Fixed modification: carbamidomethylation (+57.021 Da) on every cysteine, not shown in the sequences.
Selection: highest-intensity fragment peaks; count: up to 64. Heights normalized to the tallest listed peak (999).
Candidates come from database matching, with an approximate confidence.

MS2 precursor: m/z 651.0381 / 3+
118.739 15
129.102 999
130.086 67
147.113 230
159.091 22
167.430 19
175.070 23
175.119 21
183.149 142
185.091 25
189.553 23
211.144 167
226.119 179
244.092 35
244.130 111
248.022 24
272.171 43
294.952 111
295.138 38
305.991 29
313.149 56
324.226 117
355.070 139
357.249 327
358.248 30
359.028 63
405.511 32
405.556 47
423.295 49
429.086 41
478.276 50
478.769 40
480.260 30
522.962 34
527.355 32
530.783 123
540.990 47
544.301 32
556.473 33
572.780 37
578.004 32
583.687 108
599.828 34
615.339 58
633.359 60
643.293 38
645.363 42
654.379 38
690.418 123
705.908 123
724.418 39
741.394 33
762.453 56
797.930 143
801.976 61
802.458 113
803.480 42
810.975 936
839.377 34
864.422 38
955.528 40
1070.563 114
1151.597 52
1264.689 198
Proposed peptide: SDKPLLVKDHQYGLPIK (secure, 99%)
Molecular formula: C90H147N23O25
Calculated mass: 1950.0938 Da
Precursor mass error: -0.7 ppm
Observed mass: 1950.092 Da
Fragment ions: 129.102 y(1)-H2O; 130.086 y(1)-NH3; 147.113 y(1); 175.070 a(2); 183.149 int. PL-CO; 211.144 int. PL; 244.130 int. DK; 313.149 b(3)-H2O; 324.226 int. PLL; 357.249 y(3); 423.295 int. PLLV; 478.276 y(8)^2+; 480.260 int. VKDH; 527.355 y(5); 540.990 y(14)^3+; 583.687 y(15)^3+; 599.828 y(10)^2+; 645.363 p-NH3^3+; 654.379 b(6); 690.418 y(6); 705.908 y(12)^2+; 741.394 b(13)^2+; 762.453 y(13)^2+; 797.930 b(14)^2+; 801.976 y(14)-H2O^2+; 802.458 y(14)-NH3^2+; 810.975 y(14)^2+; 955.528 y(8); 1070.563 y(9)

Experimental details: The sample was taken from Homo sapiens. The digest was prepared with trypsin. Fragment ions were generated by HCD.